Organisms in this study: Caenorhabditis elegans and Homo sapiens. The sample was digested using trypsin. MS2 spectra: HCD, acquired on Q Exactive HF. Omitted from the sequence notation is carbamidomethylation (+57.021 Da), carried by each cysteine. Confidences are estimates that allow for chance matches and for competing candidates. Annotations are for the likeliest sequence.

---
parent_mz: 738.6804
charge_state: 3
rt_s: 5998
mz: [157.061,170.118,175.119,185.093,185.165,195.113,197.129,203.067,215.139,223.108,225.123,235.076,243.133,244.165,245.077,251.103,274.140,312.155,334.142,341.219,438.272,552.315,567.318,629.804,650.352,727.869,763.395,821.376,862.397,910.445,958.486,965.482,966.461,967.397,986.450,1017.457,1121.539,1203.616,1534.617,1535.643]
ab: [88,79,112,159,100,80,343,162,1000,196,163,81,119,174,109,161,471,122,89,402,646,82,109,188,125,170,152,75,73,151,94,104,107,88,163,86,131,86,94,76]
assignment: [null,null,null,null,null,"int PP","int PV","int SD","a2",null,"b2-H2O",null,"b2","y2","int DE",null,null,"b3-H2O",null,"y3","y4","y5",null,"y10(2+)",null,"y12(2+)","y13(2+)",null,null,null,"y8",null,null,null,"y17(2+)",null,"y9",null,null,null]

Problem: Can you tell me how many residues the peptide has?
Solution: Residue count: 19.

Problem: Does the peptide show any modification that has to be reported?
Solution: The answer is no.

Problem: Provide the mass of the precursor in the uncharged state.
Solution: Multiplying (m/z − 1.00728) by 3 gives a neutral mass of 2213.019 Da.

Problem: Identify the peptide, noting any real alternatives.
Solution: EISDEDAPVHYCFVNPPPK
How sure: high, 99%

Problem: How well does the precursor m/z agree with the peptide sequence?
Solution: The calculated value is m/z 738.6772, and the resulting error is +4.3 ppm.

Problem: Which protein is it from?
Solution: Chitinase-like protein C25A8.4 (cht-3, Q18143, Caenorhabditis elegans), residues 19 to 37.

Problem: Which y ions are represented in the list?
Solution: y2, y3, y4, y5, y8, y9, y10, y12, y13 and y17.